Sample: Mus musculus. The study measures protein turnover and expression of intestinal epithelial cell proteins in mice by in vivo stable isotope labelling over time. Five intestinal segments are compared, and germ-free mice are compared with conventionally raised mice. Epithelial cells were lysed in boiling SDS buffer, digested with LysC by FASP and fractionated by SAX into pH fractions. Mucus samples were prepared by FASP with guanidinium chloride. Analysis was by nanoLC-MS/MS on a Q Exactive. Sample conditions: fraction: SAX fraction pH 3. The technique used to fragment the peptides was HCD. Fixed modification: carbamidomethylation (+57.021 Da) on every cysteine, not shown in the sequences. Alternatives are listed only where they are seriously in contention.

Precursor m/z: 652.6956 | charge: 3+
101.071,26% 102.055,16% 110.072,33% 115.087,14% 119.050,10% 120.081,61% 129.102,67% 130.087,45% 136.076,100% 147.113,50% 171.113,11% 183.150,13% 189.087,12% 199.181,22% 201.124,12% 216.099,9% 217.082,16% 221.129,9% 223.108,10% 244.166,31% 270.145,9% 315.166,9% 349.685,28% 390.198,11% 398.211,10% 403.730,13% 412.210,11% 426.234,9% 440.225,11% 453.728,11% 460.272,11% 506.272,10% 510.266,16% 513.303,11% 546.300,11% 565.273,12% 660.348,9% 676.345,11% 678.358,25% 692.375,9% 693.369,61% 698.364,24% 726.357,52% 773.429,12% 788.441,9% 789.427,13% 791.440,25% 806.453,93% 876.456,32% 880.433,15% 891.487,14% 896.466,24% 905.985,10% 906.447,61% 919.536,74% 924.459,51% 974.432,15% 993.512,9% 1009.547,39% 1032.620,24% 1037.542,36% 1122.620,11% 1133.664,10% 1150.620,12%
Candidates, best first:
- YSVRGYPTLLLFRGGEK	secure
Modified residues: none | Calculated mass: 1955.0629 Da | Mass error: +1.1 ppm | Bonds covered: 10 of 16 | Neutral mass: 1955.065 Da | Residues whose order the peaks leave open: Y1-R4, G5-Y6, G14-E16
Identified fragments: Imm-E = 102.055; Imm-F = 120.081; y1-H2O = 129.102; y1-NH3 = 130.087; Imm-Y = 136.076; y1 = 147.113; a2 = 223.108; y3-H2O = 315.166; y4 = 390.198; y7^2+ = 403.730; b7^2+ = 412.210; b8-H2O^2+ = 453.728; y8^2+ = 460.272; b4 = 506.272; b9-H2O^2+ = 510.266; y5 = 546.300; y6-NH3 = 676.345; y6 = 693.369; a6 = 698.364; b6 = 726.357; y7-H2O = 788.441; y7-NH3 = 789.427; y7 = 806.453; a8 = 896.466; b8-H2O = 906.447; y8 = 919.536; b8 = 924.459; a9 = 1009.547; y9 = 1032.620; b9 = 1037.542; y10 = 1133.664; b10 = 1150.620